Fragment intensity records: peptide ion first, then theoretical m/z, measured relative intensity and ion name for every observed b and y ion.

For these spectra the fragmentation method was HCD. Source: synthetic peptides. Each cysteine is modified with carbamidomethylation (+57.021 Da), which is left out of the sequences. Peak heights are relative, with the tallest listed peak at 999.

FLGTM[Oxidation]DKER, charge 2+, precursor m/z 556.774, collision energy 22
175.119 (157) "y1";
261.160 (339) "b2";
304.162 (39) "y2";
318.181 (47) "b3";
398.187 (63) "y6^2+";
419.229 (32) "b4";
426.698 (999) "y7^2+";
432.257 (160) "y3";
483.240 (406) "y8^2+";
547.283 (44) "y4";
681.291 (106) "b6";
694.319 (70) "y5";
795.367 (52) "y6";
809.386 (21) "b7";
852.388 (803) "y7";
938.429 (103) "b8";
965.472 (23) "y8"

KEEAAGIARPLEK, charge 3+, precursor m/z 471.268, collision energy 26
147.113 (269) "y1";
258.145 (73) "b2";
276.155 (32) "y2";
357.219 (20) "y6^2+";
387.187 (19) "b3";
413.761 (15) "y7^2+";
442.272 (79) "y8^2+";
458.225 (13) "b4";
463.756 (62) "b9^2+";
477.790 (93) "y9^2+";
486.292 (77) "y4";
513.309 (184) "y10^2+";
529.262 (25) "b5";
568.825 (276) "b11^2+";
577.830 (510) "y11^2+";
586.283 (106) "b6";
633.346 (805) "b12^2+";
642.351 (999) "y12^2+";
699.367 (31) "b7";
713.430 (173) "y6";
826.515 (26) "y7";
883.536 (112) "y8";
926.505 (12) "b9";
954.573 (65) "y9";
1025.610 (46) "y10"

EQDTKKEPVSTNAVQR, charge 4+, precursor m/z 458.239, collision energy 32
175.119 (178) "y1";
201.627 (50) "y3^2+";
237.145 (15) "y4^2+";
258.108 (44) "b2";
294.167 (11) "y5^2+";
303.178 (999) "y2";
373.135 (10) "b3";
388.206 (6) "y7^2+";
402.246 (523) "y3";
473.283 (332) "y4";
476.904 (10) "b13^3+";
528.272 (13) "b9^2+";
571.788 (16) "b10^2+";
587.326 (160) "y5";
622.312 (23) "b11^2+";
679.333 (78) "b12^2+";
714.852 (26) "b13^2+";
775.406 (18) "y7";
859.416 (18) "b7"

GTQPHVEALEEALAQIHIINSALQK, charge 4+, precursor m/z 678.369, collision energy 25
147.113 (29) "y1";
159.076 (52) "b2";
388.255 (40) "y3";
410.701 (35) "b8^2+";
467.243 (93) "b9^2+";
483.624 (42) "y13^3+";
512.301 (70) "y9^2+";
531.764 (156) "b10^2+";
568.843 (63) "y10^2+";
593.332 (47) "y16^3+";
596.286 (204) "b11^2+";
631.026 (36) "y17^3+";
631.804 (179) "b12^2+";
632.872 (140) "y11^2+";
660.367 (222) "y6";
668.391 (999) "y12^2+";
688.346 (67) "b13^2+";
724.933 (589) "y13^2+";
760.451 (670) "y14^2+";
808.780 (198) "y22^3+";
820.395 (246) "b8";
824.973 (694) "y15^2+";
851.466 (109) "y23^3+";
889.494 (292) "y16^2+";
933.479 (221) "b9";
1023.595 (76) "y9";
1062.521 (149) "b10";
1262.601 (62) "b12"

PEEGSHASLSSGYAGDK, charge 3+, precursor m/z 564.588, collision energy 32
147.113 (159) "y1";
227.103 (331) "b2";
262.140 (95) "y2";
319.132 (999) "b6^2+";
354.651 (467) "b7^2+";
356.145 (94) "b3";
390.198 (293) "y4";
398.167 (612) "b8^2+";
413.167 (16) "b4";
454.709 (49) "b9^2+";
498.225 (75) "b10^2+";
500.199 (89) "b5";
553.262 (121) "y5";
570.252 (54) "b12^2+";
596.783 (161) "y12^2+";
610.283 (284) "y6";
637.258 (155) "b6";
640.299 (48) "y13^2+";
668.810 (127) "y14^2+";
697.315 (418) "y7";
708.295 (46) "b7";
715.813 (21) "b15^2+";
733.331 (342) "y15^2+";
784.347 (893) "y8";
795.327 (95) "b8";
797.853 (493) "y16^2+";
897.431 (318) "y9";
908.411 (18) "b9";
984.463 (710) "y10";
995.443 (33) "b10";
1055.500 (386) "y11";
1139.496 (59) "b12"

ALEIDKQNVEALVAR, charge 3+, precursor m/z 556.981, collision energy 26
175.119 (31) "y1";
185.128 (392) "b2";
229.658 (10) "y4^2+";
246.156 (79) "y2";
265.176 (7) "y5^2+";
314.171 (150) "b3";
329.698 (9) "y6^2+";
345.224 (138) "y3";
379.232 (11) "y7^2+";
399.721 (3) "b7^2+";
427.255 (29) "b4";
456.743 (88) "b8^2+";
458.309 (153) "y4";
500.283 (6) "y9^2+";
506.277 (55) "b9^2+";
529.346 (366) "y5";
542.282 (18) "b5";
564.330 (84) "y10^2+";
570.798 (39) "b10^2+";
606.317 (25) "b11^2+";
621.844 (258) "y11^2+";
658.388 (552) "y6";
662.859 (4) "b12^2+";
670.377 (59) "b6";
678.386 (402) "y12^2+";
742.907 (999) "y13^2+";
757.457 (58) "y7";
798.436 (38) "b7";
799.449 (46) "y14^2+";
871.500 (62) "y8";
912.479 (147) "b8";
999.558 (63) "y9";
1011.547 (37) "b9";
1140.589 (10) "b10";
1211.627 (12) "b11";
1242.680 (6) "y11"

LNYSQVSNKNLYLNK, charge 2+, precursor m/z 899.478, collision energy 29
147.113 (188) "y1";
228.134 (999) "b2";
261.156 (884) "y2";
374.240 (484) "y3";
391.198 (352) "b3";
478.230 (174) "b4";
537.303 (390) "y4";
574.788 (88) "b10^2+";
596.838 (15) "y10^2+";
606.288 (145) "b5";
631.330 (71) "b11^2+";
650.387 (114) "y5";
660.867 (61) "y11^2+";
704.383 (306) "y12^2+";
705.357 (212) "b6";
712.862 (43) "b12^2+";
764.430 (226) "y6";
769.404 (20) "b13^2+";
785.915 (453) "y13^2+";
792.389 (42) "b7";
826.426 (41) "b14^2+";
842.936 (221) "y14^2+";
892.525 (107) "y7";
906.432 (36) "b8";
1006.568 (173) "y8";
1034.526 (109) "b9";
1093.600 (703) "y9";
1148.569 (122) "b10";
1192.668 (368) "y10";
1261.654 (224) "b11";
1320.727 (141) "y11";
1407.759 (262) "y12";
1424.717 (150) "b12";
1537.801 (104) "b13";
1570.822 (90) "y13"

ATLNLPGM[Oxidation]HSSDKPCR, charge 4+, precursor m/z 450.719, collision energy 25
173.092 (139) "b2";
216.605 (7) "y3^2+";
280.652 (11) "y4^2+";
329.487 (4) "y8^3+";
397.506 (13) "y10^3+";
400.219 (16) "b4";
425.198 (25) "y7^2+";
429.857 (577) "y11^3+";
432.202 (50) "y3";
467.552 (168) "y12^3+";
493.727 (22) "y8^2+";
505.566 (53) "y13^3+";
513.303 (19) "b5";
543.261 (99) "y14^3+";
560.297 (39) "y4";
567.245 (13) "y9^2+";
576.943 (7) "y15^3+";
595.756 (80) "y10^2+";
644.282 (999) "y11^2+";
675.324 (7) "y5";
700.824 (122) "y12^2+";
757.846 (75) "y13^2+";
762.356 (5) "y6";
849.388 (7) "y7"

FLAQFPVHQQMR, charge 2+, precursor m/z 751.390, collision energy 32
175.119 (45) "y1";
261.160 (314) "b2";
306.159 (18) "y2";
332.197 (100) "b3";
399.706 (10) "y6^2+";
434.218 (40) "y3";
448.232 (149) "y7^2+";
460.255 (90) "b4";
521.766 (114) "y8^2+";
562.277 (115) "y4";
585.795 (23) "y9^2+";
607.324 (34) "b5";
621.314 (119) "y10^2+";
677.856 (35) "y11^2+";
699.336 (150) "y5";
798.404 (62) "y6";
803.445 (5) "b7";
895.457 (999) "y7";
940.504 (11) "b8";
1042.525 (310) "y8";
1068.562 (4) "b9";
1170.584 (96) "y9";
1196.621 (5) "b10";
1241.621 (163) "y10";
1327.662 (5) "b11";
1354.705 (6) "y11"

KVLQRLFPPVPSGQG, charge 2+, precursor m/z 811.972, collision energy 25
204.098 (37) "y2";
228.171 (16) "b2";
261.119 (35) "y3";
341.255 (14) "b3";
348.151 (20) "y4";
445.204 (999) "y5";
491.813 (32) "b8^2+";
540.340 (19) "b9^2+";
544.273 (9) "y6";
589.874 (92) "b10^2+";
625.414 (35) "b5";
638.400 (43) "b11^2+";
641.325 (64) "y7";
681.916 (56) "b12^2+";
698.391 (10) "y13^2+";
710.427 (40) "b13^2+";
738.378 (793) "y8";
774.456 (115) "b14^2+";
885.567 (707) "b7";
982.620 (56) "b8";
1154.632 (15) "y11";
1178.741 (598) "b10";
1282.690 (14) "y12";
1395.774 (15) "y13"

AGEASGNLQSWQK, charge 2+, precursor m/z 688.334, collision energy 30
129.066 (355) "b2";
147.113 (269) "y1";
258.108 (999) "b3";
275.171 (238) "y2";
329.146 (287) "b4";
395.216 (12) "y6^2+";
416.178 (108) "b5";
461.251 (246) "y3";
473.199 (20) "b6";
524.265 (36) "y9^2+";
548.283 (624) "y4";
559.783 (107) "y10^2+";
587.242 (53) "b7";
624.304 (20) "y11^2+";
652.815 (31) "y12^2+";
676.341 (373) "y5";
700.326 (80) "b8";
789.425 (234) "y6";
828.385 (40) "b9";
903.468 (181) "y7";
915.417 (21) "b10";
960.490 (611) "y8";
1047.522 (789) "y9";
1101.496 (39) "b11";
1118.559 (333) "y10";
1229.555 (20) "b12"